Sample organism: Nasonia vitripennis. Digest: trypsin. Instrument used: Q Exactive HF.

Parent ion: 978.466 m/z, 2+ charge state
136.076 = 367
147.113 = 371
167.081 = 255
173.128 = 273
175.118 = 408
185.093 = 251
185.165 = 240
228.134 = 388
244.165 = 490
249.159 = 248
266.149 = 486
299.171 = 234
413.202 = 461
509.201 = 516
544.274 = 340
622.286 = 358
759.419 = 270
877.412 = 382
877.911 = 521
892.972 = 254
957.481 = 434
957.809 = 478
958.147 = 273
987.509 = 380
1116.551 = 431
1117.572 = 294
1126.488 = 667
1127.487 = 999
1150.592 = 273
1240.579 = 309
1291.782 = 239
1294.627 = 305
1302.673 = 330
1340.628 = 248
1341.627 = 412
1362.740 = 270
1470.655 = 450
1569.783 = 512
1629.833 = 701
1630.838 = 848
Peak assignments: 175.118 y1; 987.509 y9; 1150.592 y10; 1294.627 y12; 136.076 imm. Y
Match: YGDVVQGSYSLIEPDGTR
How sure: 60%
Observed mass: 1954.917 Da